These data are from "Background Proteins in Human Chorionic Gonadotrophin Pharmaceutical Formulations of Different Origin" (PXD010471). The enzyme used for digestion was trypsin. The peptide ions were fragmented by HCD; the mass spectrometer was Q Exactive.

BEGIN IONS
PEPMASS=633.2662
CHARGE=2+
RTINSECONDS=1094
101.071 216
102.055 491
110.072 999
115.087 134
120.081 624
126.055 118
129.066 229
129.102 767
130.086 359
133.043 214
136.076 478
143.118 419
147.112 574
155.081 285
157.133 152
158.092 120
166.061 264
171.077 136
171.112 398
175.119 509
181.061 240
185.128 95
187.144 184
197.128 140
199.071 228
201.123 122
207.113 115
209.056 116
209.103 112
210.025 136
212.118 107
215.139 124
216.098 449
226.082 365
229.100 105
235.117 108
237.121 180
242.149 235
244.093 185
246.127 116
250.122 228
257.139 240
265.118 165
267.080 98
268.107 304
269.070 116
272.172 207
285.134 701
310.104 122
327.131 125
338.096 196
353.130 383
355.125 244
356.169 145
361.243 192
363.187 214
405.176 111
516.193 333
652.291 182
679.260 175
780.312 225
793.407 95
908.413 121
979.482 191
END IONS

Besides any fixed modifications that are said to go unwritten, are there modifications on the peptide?
No, none.

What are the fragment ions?
y1-H2O 129.102
y1 147.112
a1 102.055
Y immonium 136.076
a2 216.098
y3 353.130
b2-H2O 226.082
y1-NH3 130.086
y4 516.193
b3-H2O 355.125
y2 250.122
y6 780.312
b2 244.093
y5 679.260

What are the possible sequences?
ENELTYYCCK
Chance of being right: 0.99